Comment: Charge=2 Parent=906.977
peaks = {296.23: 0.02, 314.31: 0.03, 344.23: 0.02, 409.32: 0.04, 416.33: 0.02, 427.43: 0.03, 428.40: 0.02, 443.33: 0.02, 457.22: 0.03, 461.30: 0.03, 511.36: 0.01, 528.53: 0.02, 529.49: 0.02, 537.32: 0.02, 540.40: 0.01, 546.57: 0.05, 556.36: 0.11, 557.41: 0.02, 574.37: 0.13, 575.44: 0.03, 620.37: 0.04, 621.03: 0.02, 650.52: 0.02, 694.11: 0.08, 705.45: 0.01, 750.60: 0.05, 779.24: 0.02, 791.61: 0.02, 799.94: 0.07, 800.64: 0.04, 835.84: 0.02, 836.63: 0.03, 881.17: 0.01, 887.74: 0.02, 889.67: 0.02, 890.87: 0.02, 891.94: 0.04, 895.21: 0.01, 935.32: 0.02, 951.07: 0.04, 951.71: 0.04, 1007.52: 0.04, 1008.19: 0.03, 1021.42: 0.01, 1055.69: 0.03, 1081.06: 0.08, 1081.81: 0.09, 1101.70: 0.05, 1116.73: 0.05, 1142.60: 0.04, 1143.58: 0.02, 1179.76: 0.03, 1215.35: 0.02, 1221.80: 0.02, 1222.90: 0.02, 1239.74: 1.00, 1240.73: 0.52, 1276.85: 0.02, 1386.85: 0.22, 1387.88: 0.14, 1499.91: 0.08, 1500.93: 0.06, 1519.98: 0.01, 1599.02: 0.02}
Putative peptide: TLVLFPSFEELNEFK (0.99)
Elemental formula: C87H129N17O25 | Intensity explained: 73% | Cleavages seen: 9 of 14 | Protein's organism: Bacillus subtilis
Fragment ions:
ion	m/z
y4+	537.32
y5+	650.52
y8+	1055.69
y9+	1142.60
y10+	1239.74
y10++	620.37
y11+	1386.85
y11++	694.11
y12+	1499.91
y12++	750.60
y13++	799.94
b3+	314.31
b4+	427.43
b5+	574.37
b11+	1276.85
b13+	1519.98
b4-H2O+	409.32
b5-H2O+	556.36
a5+	546.57
b5-H2O+ iso1	557.41
b5+ iso1	575.44
y9+ iso1	1143.58
y10+ iso1	1240.73
y11+ iso1	1387.88
y12+ iso1	1500.93

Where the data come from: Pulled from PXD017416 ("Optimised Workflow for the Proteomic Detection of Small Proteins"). Organism of origin: Bacillus subtilis subsp. subtilis str. 168. Recorded for this sample: strain: 168 trp+; material: cells; extract: trypsin digest; method: LTQ Orbitrap Elite, CID. The digest was prepared with trypsin. Precursors were fragmented using CID. The fragment scans are low resolution (about ±0.5 m/z).